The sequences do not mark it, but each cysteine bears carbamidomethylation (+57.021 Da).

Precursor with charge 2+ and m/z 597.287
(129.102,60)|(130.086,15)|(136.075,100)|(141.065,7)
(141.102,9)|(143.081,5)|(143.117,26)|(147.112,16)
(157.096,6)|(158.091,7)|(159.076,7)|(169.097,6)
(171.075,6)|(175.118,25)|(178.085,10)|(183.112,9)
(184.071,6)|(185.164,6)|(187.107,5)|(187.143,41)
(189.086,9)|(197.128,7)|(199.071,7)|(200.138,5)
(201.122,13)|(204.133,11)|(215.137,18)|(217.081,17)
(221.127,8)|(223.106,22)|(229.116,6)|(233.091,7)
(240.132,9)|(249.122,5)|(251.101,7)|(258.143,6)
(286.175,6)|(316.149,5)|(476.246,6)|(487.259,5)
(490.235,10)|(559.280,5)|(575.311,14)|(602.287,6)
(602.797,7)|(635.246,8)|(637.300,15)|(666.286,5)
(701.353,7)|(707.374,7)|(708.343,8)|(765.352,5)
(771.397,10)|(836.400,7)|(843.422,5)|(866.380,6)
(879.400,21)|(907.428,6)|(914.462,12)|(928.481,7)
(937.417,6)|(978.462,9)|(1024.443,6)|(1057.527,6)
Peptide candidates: {"GSGIGNAFGGSNR": "90%"}
Modifications: none; Molecular formula: C48H76N18O18; Share of listed intensity explained: 12%; Cleavages seen: 5 of 12; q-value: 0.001; Source protein: MI domain-containing protein (PHATRDRAFT_47943, B7G5G1); Taxon: Phaeodactylum tricornutum; Residues whose order the peaks leave open: G1-I4, G5-N6, G9-N12
Annotation: 158.091 -> y1-NH3, 175.118 -> y1, 184.071 -> b3-H2O, 490.235 -> y5, 637.300 -> y6, 708.343 -> y7, 879.400 -> y9

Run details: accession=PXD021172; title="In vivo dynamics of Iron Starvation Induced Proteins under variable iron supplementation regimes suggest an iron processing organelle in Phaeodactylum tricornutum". Source species: Phaeodactylum tricornutum. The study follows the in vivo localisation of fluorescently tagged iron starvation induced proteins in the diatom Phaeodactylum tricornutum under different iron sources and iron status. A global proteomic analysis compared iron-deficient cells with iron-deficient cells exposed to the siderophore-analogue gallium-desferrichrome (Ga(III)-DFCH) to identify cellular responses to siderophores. Sample details: material: cells. Digestion enzyme: trypsin. Data acquired on Q Exactive Plus.